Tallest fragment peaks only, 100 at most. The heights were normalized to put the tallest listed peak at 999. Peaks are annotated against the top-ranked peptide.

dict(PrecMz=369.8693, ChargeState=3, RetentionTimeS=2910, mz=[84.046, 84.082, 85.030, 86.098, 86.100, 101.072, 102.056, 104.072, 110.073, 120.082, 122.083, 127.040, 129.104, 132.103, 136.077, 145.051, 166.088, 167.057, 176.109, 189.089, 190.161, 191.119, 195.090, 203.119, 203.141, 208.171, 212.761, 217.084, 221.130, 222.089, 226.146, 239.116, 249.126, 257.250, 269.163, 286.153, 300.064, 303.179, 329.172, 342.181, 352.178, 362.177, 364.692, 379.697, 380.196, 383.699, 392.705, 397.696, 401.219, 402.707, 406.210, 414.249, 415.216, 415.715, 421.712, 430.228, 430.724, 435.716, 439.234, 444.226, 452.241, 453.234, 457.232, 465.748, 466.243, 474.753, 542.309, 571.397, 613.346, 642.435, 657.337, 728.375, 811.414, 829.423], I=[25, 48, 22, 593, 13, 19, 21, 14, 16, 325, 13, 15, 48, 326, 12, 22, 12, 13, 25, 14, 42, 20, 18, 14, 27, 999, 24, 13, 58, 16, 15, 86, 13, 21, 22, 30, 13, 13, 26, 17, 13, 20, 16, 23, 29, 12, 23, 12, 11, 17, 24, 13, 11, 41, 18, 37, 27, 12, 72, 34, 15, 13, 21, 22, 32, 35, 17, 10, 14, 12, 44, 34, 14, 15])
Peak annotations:
* 132.10 = y1
* 203.14 = y2
* 286.15 = b2
* 414.25 = b3
* 542.31 = b4
* 657.34 = b5
* 329.17 = b5++
* 379.70 = b6++
* 453.23 = b7++
* 444.23 = b7-H2O++
* 84.05 = immonium E-H2O
* 84.08 = immonium K-NH3
* 86.10 = immonium L/I
* 101.07 = immonium Q
* 102.06 = immonium E
* 120.08 = immonium F
Putative IDs:
  REKQDTFAL (secure)
Mods: none
Chemical formula: C48H78N14O16
Theoretical neutral mass: 1106.5720 Da
Explained intensity: 41%
Precursor neutral mass: 1106.586 Da

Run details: Taxon: Homo sapiens. The sample: strain: HAP1; material: cultured cells; extract: HLA class I immunopeptides (W6/32 immunoprecipitation). No digest: the peptides were measured without adding a protease. Measured on Q Exactive HF (HCD).